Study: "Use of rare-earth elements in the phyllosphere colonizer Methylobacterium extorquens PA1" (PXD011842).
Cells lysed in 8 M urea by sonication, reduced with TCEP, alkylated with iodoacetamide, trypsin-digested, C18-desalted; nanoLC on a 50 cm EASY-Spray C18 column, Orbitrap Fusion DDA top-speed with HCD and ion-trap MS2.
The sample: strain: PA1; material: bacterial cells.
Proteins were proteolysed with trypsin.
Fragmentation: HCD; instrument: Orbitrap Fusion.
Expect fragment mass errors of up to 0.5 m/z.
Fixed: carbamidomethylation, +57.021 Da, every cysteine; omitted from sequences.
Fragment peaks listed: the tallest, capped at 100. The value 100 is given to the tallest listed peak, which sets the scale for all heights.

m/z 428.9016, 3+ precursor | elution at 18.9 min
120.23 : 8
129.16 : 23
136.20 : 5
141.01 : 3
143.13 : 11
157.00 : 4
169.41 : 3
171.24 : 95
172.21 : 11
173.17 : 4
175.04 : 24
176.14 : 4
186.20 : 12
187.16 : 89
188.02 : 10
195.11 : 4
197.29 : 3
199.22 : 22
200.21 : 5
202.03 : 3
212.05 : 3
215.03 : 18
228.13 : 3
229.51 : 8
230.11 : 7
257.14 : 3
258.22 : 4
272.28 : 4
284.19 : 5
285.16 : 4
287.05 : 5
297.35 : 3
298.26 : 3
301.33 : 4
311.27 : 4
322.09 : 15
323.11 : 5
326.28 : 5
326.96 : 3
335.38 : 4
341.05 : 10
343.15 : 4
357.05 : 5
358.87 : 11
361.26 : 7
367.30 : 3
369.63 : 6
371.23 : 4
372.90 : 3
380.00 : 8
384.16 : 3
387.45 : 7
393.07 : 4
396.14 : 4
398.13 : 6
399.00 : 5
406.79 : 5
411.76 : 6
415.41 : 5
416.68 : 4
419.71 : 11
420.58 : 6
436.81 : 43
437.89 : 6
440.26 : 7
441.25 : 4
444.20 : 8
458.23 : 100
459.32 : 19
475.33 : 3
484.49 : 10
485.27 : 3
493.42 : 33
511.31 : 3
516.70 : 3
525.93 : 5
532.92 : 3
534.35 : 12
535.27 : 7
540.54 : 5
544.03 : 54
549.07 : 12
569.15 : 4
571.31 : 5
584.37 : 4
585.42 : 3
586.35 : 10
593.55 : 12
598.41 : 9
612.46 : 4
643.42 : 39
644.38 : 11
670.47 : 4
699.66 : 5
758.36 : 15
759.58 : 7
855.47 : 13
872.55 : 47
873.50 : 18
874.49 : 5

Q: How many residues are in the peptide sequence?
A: Number of residues: 12.

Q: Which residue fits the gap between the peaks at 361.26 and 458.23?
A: Taking the difference yields 96.97, in agreement with proline (P), residue mass 97.05.

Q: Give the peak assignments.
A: 175.04 -> y1, 361.26 -> y3, 458.23 -> y4, 586.35 -> y5, 643.42 -> y6, 758.36 -> y7, 380.00 -> y7 2+, 872.55 -> y8, 436.81 -> y8 2+, 493.42 -> y9 2+, 544.03 -> y10 2+, 593.55 -> y11 2+, 199.22 -> b2, 440.26 -> y4-H2O, 855.47 -> y8-NH3, 484.49 -> y9-H2O 2+, 171.24 -> a2, 322.09 -> y6 2+ or b6 2+, 459.32 -> y4 isotope, 644.38 -> y6 isotope, 873.50 -> y8 isotope

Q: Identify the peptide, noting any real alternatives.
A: VVTLNDGKPGER (99%)

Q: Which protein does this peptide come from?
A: Formate dehydrogenase (fdh3B, Q84FZ7), residues 38 to 49.

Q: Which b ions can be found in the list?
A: b2.

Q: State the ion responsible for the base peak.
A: The ion y4 gives the peak at m/z 458.23; it corresponds to the last 4 residues (PGER), charge 1+.